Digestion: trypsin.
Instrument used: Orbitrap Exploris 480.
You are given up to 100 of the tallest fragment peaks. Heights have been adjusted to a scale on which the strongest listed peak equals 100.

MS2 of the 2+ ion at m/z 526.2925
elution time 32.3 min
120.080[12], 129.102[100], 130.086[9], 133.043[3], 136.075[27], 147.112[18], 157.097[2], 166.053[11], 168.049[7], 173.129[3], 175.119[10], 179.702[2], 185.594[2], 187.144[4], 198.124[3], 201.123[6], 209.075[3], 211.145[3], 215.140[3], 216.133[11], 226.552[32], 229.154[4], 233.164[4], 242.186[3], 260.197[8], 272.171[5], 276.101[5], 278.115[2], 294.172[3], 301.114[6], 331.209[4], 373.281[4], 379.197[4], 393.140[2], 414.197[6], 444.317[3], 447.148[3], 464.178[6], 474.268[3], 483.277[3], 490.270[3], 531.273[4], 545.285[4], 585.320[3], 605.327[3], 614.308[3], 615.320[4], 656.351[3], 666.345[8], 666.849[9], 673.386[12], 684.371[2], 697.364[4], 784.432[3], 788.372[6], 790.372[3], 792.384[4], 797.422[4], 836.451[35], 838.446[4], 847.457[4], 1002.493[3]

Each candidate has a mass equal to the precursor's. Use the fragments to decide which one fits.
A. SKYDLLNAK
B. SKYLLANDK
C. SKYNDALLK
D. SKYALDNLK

(C)
Matching b and y ions: 5 for A, 5 for B, 9 for C and 7 for D.

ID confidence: 0.99
Peak identities:
129.102	y1-H2O
130.086	y1-NH3
136.075	imm Y
147.112	y1
198.124	b2-H2O
216.133	b2
242.186	y2-H2O
260.197	y2
301.114	internal NDA
373.281	y3
379.197	b3
393.140	internal YND
414.197	internal NDAL
444.317	y4
464.178	internal YNDA
474.268	y8-NH3++
656.351	y6-NH3
673.386	y6
792.384	b7
836.451	y7